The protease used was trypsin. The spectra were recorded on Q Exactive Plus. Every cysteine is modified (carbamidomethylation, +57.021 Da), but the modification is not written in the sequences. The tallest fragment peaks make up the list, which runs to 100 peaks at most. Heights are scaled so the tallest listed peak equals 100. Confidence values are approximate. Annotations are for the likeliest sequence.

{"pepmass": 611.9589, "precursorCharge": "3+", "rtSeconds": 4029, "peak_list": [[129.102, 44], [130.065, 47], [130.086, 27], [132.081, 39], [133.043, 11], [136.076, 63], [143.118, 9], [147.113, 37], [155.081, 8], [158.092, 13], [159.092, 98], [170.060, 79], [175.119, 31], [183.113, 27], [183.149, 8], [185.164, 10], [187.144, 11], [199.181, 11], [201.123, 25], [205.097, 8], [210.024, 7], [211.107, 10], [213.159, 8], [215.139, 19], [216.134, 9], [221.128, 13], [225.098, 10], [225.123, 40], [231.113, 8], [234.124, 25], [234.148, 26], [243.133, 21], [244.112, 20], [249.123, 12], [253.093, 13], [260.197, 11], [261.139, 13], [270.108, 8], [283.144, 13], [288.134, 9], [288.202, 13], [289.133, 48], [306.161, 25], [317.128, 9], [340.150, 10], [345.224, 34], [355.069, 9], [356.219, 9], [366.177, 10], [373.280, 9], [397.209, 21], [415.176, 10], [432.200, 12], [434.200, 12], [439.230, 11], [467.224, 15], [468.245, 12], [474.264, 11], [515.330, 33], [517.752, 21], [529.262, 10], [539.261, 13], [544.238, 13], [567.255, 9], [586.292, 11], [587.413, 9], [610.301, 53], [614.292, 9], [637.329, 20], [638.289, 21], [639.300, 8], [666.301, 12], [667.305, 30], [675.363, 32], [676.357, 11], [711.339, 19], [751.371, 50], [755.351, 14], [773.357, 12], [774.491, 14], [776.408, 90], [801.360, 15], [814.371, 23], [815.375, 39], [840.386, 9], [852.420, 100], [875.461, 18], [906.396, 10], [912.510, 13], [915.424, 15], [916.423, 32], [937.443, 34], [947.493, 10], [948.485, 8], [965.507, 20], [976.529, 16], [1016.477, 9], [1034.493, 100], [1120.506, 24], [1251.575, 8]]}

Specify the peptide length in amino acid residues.
15 residues in total.

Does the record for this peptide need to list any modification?
No, there is none to report.

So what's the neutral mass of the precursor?
Subtract 1.00728 from the m/z and multiply the result by 3: 1832.855 Da.

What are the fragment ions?
129.102	y1-H2O
130.086	y1-NH3
136.076	immonium Y
147.113	y1
159.092	immonium W
216.134	y2-H2O
234.148	y2
306.161	a2
366.177	internal-LDH
397.209	y3
467.224	y12³⁺
468.245	y4
517.752	y9²⁺
567.255	internal-PPEGW
638.289	internal-PPEGWA
711.339	y6
815.375	y14-H2O²⁺
840.386	y7
937.443	y8
1016.477	y9-H2O
1034.493	y9

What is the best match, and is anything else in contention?
- WFTLDHPPEGWAYSK, probability 0.99